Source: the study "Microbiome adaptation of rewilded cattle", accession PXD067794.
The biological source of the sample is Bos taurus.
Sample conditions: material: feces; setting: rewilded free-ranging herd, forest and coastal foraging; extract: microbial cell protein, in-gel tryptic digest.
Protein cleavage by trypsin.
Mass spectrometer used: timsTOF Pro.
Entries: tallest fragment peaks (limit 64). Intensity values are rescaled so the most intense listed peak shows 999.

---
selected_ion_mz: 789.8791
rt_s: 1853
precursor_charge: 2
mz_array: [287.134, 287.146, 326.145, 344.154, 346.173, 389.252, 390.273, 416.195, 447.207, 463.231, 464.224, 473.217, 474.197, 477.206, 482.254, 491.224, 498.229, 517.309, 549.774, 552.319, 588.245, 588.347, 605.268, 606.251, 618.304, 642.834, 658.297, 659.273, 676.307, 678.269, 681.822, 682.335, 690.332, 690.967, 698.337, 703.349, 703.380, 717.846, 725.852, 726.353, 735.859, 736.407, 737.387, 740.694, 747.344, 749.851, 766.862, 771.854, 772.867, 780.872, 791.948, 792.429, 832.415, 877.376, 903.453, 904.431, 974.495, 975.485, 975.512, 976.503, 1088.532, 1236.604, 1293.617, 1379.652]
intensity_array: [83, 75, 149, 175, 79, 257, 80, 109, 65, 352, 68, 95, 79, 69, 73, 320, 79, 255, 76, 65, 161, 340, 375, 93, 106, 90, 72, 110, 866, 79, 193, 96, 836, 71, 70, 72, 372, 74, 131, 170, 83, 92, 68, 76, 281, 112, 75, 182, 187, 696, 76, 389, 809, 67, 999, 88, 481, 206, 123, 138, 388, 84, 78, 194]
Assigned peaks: b3 at 287.134; b4-H2O at 326.145; b4 at 344.154; y3 at 389.252; a5 at 463.231; b5-H2O at 473.217; b5 at 491.224; y4 at 517.309; b6-NH3 at 588.245; y5 at 588.347; b6 at 605.268; y11++ at 618.304; b7-H2O at 658.297; b7-NH3 at 659.273; b7 at 676.307; y13-NH3++ at 681.822; y13++ at 690.332; y6 at 703.380; y14++ at 725.852; y14++ M+1 at 726.353; b8 at 747.344; parent-H2O++ at 780.872; y7 at 832.415; y8 at 903.453; y9 at 974.495; y10 at 1088.532; y13 at 1379.652
Potential peptides: {"[Carbamidomethyl]-AASGFNAAEDAQTLR": "about even, 60%"}
Precursor neutral mass: 1577.744 Da